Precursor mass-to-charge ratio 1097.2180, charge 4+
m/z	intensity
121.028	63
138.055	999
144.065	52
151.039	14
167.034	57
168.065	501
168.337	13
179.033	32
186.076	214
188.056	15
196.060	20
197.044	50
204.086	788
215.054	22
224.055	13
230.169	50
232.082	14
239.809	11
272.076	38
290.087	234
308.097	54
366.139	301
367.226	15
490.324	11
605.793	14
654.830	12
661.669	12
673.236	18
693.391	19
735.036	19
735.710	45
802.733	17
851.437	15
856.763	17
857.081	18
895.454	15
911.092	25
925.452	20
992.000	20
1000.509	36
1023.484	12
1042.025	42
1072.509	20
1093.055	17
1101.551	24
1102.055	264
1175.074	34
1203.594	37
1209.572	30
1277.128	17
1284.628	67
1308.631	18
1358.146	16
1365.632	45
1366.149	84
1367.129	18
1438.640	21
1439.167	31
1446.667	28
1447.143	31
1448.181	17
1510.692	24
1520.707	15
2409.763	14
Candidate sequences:
1. [TMT6plex]-HTEQAEFHVSDNK[TMT6plex] carrying about 2385 Da of N-glycan of unsettled composition, taking the precursor as the M+1 isotope peak | 0.90
Precursor neutral mass: 4384.843 Da
Explained peaks: 138.06 (HexNAc fragment) | 204.09 (HexNAc) | 168.07 (HexNAc-2H2O) | 366.14 (HexHexNAc) | 1102.06 (Y1++) | 186.08 (HexNAc-H2O) | 1284.63 (Y3++) | 144.07 (HexNAc fragment) | 230.17 (tag ion) | 1365.63 (Y4++) | 1203.59 (Y2++) | 1000.51 (Y0++) | 1175.07 (Y1+Fuc++) | 1209.57 (b8+) | 1446.67 (Y5++) | 1510.69 (b11+) | 925.45 (b6+) | 1072.51 (b7+) | 735.04 (Y1+++) | 1308.63 (b9+) | 856.76 (Y3+++) | 802.73 (Y2+++) | 367.23 (b1+) | 654.83 (b9++) | 490.32 (y2+)

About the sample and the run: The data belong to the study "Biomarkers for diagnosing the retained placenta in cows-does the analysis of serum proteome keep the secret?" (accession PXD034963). Species: Bos taurus. Conditions of this sample: material: serum; time: 12-24 h after calving; mixed groups: retained placenta and physiologic puerperium samples plus pooled internal standard. The peptides result from digestion with trypsin. Run on Q Exactive.